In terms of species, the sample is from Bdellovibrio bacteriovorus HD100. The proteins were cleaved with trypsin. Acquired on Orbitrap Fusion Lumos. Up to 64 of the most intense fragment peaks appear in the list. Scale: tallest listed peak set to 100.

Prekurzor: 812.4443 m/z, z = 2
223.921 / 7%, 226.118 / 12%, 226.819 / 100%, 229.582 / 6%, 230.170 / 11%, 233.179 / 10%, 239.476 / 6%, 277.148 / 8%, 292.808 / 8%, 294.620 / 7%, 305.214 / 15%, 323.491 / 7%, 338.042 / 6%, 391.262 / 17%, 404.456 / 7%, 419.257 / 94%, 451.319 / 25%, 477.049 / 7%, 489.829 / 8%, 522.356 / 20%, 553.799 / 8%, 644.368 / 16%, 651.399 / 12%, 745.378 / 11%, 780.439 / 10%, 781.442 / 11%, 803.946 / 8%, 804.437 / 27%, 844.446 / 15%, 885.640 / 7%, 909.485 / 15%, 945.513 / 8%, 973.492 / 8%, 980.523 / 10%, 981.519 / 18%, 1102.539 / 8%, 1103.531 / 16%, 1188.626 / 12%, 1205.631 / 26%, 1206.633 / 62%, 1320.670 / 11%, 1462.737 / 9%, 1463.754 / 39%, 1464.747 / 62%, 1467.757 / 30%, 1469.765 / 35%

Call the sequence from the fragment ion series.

Precursor m/z 812.4443, charge 2+, neutral mass 1622.874 Da.

y ions read from the C-terminal end; the starting point is water plus a proton (19.018):
y1 451.319: +432.301 = K(+304.21)
y2 522.356: +71.037 = A
y3 651.399: +129.043 = E
y4 780.439: +129.040 = E
y5 909.485: +129.046 = E
y6 980.523: +71.038 = A
y8 1205.631: +225.108 = a gap that could be P + Q
Last y ion to whole peptide (MH+): 418.25 = N with the terminal +304.21

From the N-terminus, the b series, with one proton (1.007) as its origin:
b1 419.257: +418.250 = N with the terminal +304.21
b3 644.368: +225.111 = a gap that could be P + Q
b5 844.446: +200.078 = a gap that could be A + E, or C + P
b6 973.492: +129.046 = E
b7 1102.539: +129.047 = E
Subtracting water and the last b ion from MH+: 503.33 = a gap that could be A + K(+304.21)

These singly charged ions give only part of the sequence: (+304.21)-N[gap 225.111]AEEEAK(+304.21).

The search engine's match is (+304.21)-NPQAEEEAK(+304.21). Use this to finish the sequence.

225.111: PQ, 225.111 by calculation
Its calculated mass is 1622.876 Da, and the precursor gives 1622.874.

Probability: 99%
Labelled peaks:
451.32: y1
522.36: y2
651.40: y3
780.44: y4
909.49: y5
980.52: y6
1205.63: y8
419.26: b1
644.37: b3
844.45: b5
973.49: b6
1102.54: b7
391.26: a1
305.21: whole tag